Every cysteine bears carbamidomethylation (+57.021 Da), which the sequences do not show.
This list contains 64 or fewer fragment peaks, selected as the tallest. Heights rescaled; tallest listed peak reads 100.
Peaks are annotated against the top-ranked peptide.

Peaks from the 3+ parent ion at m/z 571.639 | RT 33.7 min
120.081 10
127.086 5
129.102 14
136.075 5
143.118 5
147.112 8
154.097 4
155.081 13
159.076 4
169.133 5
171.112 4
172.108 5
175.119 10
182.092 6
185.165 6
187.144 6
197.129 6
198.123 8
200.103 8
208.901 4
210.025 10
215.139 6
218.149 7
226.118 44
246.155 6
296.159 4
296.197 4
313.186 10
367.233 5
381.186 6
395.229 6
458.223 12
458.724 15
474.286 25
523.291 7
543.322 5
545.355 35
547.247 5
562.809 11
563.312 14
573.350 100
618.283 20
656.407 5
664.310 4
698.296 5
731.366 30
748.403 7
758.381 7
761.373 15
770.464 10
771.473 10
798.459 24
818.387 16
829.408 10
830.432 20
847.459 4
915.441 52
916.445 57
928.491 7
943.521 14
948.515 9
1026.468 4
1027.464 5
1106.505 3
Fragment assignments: 147.11 (y1 +K) | 218.15 (y2 +A) | 664.31 (y6) | 761.37 (y7 +P) | 381.19 (y7²⁺) | 818.39 (y8 +G) | 915.44 (y9 +P) | 458.22 (y9²⁺) | 474.29 (b4) | 573.35 (b5 +V) | 798.46 (b7 +PQ) | 129.10 (y1-H2O) | 1026.47 (y10-NH3) | 120.08 (b2-NH3²⁺) | 545.36 (a5) | 770.46 (a7) | 916.45 (y9 iso1) | 1027.46 (y10-NH3 iso1)
Proposed peptide: RVAFVPQPGPTSEEAK - high
Explained intensity: 50%
Bond coverage: 8 of 15
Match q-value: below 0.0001
Protein match: Oligoribonuclease (RAM_36335, A0A9R0P3T5)
Residues: 164-179

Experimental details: Biological source: Amycolatopsis mediterranei S699. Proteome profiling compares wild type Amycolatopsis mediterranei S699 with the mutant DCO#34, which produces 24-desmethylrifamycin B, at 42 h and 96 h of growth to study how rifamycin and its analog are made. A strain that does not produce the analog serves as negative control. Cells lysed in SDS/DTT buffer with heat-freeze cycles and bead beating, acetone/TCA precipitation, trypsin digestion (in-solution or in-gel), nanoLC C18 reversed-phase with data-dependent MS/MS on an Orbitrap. Conditions of this sample: material: cells. The protease here was trypsin. Run on Q Exactive.